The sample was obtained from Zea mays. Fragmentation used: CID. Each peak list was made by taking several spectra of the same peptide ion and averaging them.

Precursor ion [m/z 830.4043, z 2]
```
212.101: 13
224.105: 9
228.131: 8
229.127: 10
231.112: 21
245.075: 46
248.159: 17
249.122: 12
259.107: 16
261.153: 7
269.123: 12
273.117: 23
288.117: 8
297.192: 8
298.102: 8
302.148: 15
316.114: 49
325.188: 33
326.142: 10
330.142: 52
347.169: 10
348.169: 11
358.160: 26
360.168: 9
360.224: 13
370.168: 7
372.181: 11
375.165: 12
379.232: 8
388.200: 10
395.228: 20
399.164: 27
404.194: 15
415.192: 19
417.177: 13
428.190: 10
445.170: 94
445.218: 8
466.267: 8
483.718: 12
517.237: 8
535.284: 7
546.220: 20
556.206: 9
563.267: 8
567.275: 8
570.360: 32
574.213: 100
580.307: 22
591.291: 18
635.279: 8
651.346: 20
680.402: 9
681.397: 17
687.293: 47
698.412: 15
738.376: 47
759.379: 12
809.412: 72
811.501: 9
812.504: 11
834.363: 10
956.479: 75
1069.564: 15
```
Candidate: QFADELFASANAFTK (confidence 99%)
Chemical formula: C76H110N18O24
Theoretical neutral mass: 1658.7940 Da
Source protein: Protein IN2-1 (IN2-1, P49248)
Protein positions: 122-136
Species: Zea mays
Residues whose order the peaks leave open: Q1-A3, D4-E5, T14-K15
Matched peaks:
int. FT-H2O: 231.112
int. DE: 245.075
y2: 248.159
int. FT: 249.122
b2-NH3: 259.107
int. SAN: 273.117
int. ADE-H2O: 298.102
int. ADE: 316.114
b3-NH3: 330.142
b3: 347.169
int. DEL: 358.160
y3: 395.228
int. ANAF: 404.194
b4-NH3: 445.170
y4: 466.267
y10^2+: 535.284
b5-NH3: 574.213
y5: 580.307
y11-NH3^2+: 591.291
y6: 651.346
b6-NH3: 687.293
y7: 738.376
y8: 809.412
b7-NH3: 834.363
y9: 956.479
y10: 1069.564